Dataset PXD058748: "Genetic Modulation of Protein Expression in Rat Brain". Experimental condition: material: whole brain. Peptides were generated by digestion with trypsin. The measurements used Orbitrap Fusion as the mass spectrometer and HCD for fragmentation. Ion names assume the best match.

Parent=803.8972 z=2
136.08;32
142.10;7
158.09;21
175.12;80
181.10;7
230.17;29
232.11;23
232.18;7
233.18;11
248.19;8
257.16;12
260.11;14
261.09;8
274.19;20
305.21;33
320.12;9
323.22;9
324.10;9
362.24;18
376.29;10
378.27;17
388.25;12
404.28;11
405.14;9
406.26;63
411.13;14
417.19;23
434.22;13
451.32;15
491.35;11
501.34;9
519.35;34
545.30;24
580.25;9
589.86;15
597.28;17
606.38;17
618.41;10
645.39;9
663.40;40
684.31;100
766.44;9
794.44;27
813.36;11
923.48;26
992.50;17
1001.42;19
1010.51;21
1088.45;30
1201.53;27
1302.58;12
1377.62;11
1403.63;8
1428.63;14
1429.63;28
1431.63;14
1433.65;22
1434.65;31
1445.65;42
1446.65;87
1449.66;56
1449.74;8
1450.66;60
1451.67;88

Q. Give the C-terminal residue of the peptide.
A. Arginine, i.e. R.

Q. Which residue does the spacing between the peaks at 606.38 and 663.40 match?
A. The residue matching the gap of 57.02 is glycine (G), residue mass 57.02.

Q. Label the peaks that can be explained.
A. 175.12 y(1) +R, 274.19 y(2) +V, 434.22 y(3) +C(cam), 597.28 y(4) +Y, 684.31 y(5) +S, 813.36 y(6) +E, 1001.42 y(8) +GM, 1088.45 y(9) +S, 1201.53 y(10) +L, 406.26 b(1) +(tmtpro)-T, 519.35 b(2) +L, 606.38 b(3) +S, 663.40 b(4) +G, 794.44 b(5) +M, 923.48 b(6) +E, 1010.51 b(7) +S, 158.09 y(1)-NH3, 257.16 y(2)-NH3, 417.19 y(3)-NH3, 580.25 y(4)-NH3, 501.34 b(2)-H2O, 645.39 b(4)-H2O, 992.50 b(7)-H2O, 378.27 a(1), 491.35 a(2), 766.44 a(5), 232.11 internal C(cam)V-CO, 260.11 internal C(cam)V, 261.09 internal ME, 324.10 internal YC(cam), 405.14 internal SGME, 411.13 internal SYC(cam), 136.08 immonium Y, 305.21 cleaved tag

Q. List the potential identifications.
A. (tmtpro)-TLSGMESYC(cam)VR, probability 99%

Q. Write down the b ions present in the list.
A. b1, b2, b3, b4, b5, b6 and b7.

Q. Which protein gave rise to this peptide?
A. T-complex protein 1 subunit delta (Cct4, Q7TPB1), residues 442 to 452.

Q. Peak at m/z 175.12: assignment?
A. The peak at m/z 175.12 is the ion y(1), which here means the last residue (R), charge 1+.

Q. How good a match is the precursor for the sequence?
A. Theoretical m/z = 803.8981, thus error = -1.1 ppm.